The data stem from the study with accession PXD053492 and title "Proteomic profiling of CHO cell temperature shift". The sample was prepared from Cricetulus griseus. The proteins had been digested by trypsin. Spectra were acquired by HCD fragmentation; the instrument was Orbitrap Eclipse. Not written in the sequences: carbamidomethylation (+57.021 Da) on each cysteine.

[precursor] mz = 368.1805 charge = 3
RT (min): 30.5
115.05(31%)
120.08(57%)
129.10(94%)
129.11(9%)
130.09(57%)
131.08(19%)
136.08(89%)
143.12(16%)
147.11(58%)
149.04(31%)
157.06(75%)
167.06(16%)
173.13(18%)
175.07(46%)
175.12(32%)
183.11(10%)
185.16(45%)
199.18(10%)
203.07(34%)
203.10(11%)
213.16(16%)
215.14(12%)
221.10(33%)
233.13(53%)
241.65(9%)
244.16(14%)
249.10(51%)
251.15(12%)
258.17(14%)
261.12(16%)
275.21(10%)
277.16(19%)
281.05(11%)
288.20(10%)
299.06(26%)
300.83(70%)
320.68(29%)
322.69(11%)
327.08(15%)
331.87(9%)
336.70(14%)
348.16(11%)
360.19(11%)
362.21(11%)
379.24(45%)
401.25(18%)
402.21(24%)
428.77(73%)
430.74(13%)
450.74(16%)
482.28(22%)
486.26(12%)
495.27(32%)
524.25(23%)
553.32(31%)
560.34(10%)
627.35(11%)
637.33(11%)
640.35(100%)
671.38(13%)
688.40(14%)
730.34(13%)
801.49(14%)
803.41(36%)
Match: SDPYSAGHLR
Match probability: 99%
Not ruled out: none in contention
Modifications: none; Elemental formula: C47H71N15O16; Theoretical neutral mass: 1101.5203 Da; Error: -0.6 ppm; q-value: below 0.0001; Residues whose order the peaks leave open: S1-D2, G7-H8
Interpreted peaks: 129.11: immonium R; 136.08: immonium Y; 175.07: a(2); 175.12: y(1); 203.07: b(2); 241.65: y(4)++; 277.16: y(5)++; 288.20: y(2); 300.83: y(8)+++; 320.68: y(6)++; 402.21: y(7)++; 450.74: y(8)++; 482.28: y(4); 553.32: y(5); 640.35: y(6); 803.41: y(7)